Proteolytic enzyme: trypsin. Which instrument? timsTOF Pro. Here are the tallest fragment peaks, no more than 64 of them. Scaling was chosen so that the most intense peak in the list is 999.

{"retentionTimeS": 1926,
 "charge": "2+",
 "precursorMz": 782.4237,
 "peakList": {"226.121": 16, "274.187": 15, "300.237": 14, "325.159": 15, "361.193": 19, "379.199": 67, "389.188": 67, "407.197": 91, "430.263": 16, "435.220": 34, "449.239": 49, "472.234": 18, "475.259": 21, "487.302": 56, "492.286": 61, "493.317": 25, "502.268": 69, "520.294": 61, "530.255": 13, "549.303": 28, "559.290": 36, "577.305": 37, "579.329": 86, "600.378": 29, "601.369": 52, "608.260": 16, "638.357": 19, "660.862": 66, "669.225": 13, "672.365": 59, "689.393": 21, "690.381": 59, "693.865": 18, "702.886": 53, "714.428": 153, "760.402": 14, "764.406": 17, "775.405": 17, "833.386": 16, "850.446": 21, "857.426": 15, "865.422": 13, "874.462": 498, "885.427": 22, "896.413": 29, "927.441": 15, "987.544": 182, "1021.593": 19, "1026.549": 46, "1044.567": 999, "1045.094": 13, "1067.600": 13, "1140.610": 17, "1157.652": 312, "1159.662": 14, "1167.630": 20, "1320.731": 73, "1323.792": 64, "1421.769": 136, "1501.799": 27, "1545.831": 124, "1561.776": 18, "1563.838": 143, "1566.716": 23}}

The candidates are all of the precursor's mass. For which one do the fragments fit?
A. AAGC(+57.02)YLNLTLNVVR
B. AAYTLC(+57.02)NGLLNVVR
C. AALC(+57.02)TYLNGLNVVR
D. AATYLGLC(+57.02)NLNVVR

D, peptide AATYLGLC(+57.02)NLNVVR. Matched ions (b and y): 4 for A, 8 for B, 4 for C and 15 for D.

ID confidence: confident, 99%
Annotated peaks: 274.19 = y2, 487.30 = y4, 600.38 = y5, 714.43 = y6, 874.46 = y7, 987.54 = y8, 1044.57 = y9, 1157.65 = y10, 579.33 = y10(2+), 1320.73 = y11, 660.86 = y11(2+), 1421.77 = y12, 407.20 = b4, 577.31 = b6, 690.38 = b7, 857.43 = y7-NH3, 1140.61 = y10-NH3, 226.12 = b3-H2O, 389.19 = b4-H2O, 502.27 = b5-H2O, 559.29 = b6-H2O, 379.20 = a4, 549.30 = a6, 1563.84 = prec, 449.24 = int(ATYL)